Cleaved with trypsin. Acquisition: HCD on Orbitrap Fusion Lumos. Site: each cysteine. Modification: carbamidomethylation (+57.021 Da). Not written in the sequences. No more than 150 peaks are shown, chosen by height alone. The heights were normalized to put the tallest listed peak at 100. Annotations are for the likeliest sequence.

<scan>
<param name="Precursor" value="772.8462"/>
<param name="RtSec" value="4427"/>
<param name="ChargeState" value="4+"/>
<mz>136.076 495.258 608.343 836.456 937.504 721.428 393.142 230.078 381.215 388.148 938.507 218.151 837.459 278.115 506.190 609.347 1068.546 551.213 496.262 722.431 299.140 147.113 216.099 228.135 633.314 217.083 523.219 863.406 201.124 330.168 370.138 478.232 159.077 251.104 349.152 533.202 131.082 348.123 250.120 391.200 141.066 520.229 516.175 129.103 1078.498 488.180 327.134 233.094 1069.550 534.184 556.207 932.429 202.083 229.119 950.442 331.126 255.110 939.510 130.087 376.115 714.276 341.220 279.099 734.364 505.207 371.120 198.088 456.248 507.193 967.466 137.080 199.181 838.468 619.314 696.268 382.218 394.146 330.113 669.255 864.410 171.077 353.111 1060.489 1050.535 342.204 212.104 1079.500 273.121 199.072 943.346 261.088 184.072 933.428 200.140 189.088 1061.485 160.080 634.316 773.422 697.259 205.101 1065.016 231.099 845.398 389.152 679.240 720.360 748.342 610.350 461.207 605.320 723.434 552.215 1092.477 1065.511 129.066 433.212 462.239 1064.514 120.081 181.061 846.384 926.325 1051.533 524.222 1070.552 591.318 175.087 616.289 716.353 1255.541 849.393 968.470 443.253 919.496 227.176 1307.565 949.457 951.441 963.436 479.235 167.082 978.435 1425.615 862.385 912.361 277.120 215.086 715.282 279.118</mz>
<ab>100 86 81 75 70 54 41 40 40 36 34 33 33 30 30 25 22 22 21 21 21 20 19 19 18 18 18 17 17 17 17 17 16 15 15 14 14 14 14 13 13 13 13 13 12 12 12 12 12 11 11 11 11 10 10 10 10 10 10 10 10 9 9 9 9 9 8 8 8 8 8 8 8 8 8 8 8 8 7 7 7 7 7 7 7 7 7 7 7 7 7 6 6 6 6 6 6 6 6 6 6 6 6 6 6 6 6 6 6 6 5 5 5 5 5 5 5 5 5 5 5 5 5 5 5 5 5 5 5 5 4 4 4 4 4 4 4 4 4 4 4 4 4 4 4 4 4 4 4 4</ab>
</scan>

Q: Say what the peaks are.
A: y1 = 147.11, y2 = 218.15, y3 = 381.22, y4 = 495.26, y5 = 608.34, y6 = 721.43, y7 = 836.46, y8 = 937.50, y9 = 1068.55, b2 = 159.08, b3 = 273.12, b4 = 388.15, b5 = 551.21, b6 = 714.28, b8 = 943.35, y1-H2O = 129.10, y1-NH3 = 130.09, y2-H2O = 200.14, y2-NH3 = 201.12, y4-NH3 = 478.23, y5-NH3 = 591.32, y8-H2O = 919.50, y9-H2O = 1050.54, y11-H2O^2 = 633.31, y19-H2O^2 = 1064.51, b2-H2O = 141.07, b3-H2O = 255.11, b4-H2O = 370.14, b4-NH3 = 371.12, b5-H2O = 533.20, b5-NH3 = 534.18, b6-H2O = 696.27, b8-NH3 = 926.33, a2 = 131.08, a5 = 523.22, internal ES-CO = 189.09, internal TN-H2O = 198.09, internal ES-H2O = 199.07, internal LI-CO = 199.18, internal ND-CO = 202.08, internal MT-CO = 205.10, internal PN = 212.10, internal MT-H2O = 215.09, internal TN = 216.10, internal ES = 217.08, internal LI = 227.18, internal IN = 228.14, internal DL = 229.12, internal ND = 230.08, internal TE = 231.10, internal MT = 233.09, internal YN-CO = 250.12, internal DY-CO = 251.10, internal YN = 278.12, internal DY = 279.10, internal YY-CO = 299.14, internal YY = 327.13, internal MTD-H2O = 330.11, internal TDL = 330.17, internal TND = 331.13, internal LIN = 341.22, internal DLI = 342.20, internal MTD = 348.12, internal NYA = 349.15, internal INY = 391.20, internal NDY = 393.14, internal TDLI = 443.25, internal DLIN = 456.25, internal MTDL = 461.21, internal INYA = 462.24, internal PNGNH = 520.23, internal NDYY = 556.21, Y immonium = 136.08, Y immonium 13C = 137.08, internal YN 13C = 279.12, y3 13C = 382.22, b4 13C = 389.15, internal NDY 13C = 394.15, y4-NH3 13C = 479.24, y4 13C = 496.26, a5 13C = 524.22, b5 13C = 552.22, y5 13C = 609.35, y5 13C2 = 610.35, b6 13C = 715.28, y6 13C = 722.43, y6 13C2 = 723.43, y7 13C = 837.46, y7 13C2 = 838.47, y8 13C = 938.51, y8 13C2 = 939.51, y9-H2O 13C = 1051.53, y19-H2O^2 13C = 1065.02, y19-H2O^2 13C2 = 1065.51, y9 13C = 1069.55, y9 13C2 = 1070.55

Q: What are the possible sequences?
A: GTNDYYNDPNGNHLTESQMTDLINYAK
ID confidence: confident

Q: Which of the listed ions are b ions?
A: b2, b3, b4, b5, b6 and b8.

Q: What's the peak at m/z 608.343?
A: For m/z 608.343, the assignment is y5: the last 5 residues (INYAK), charge 1+.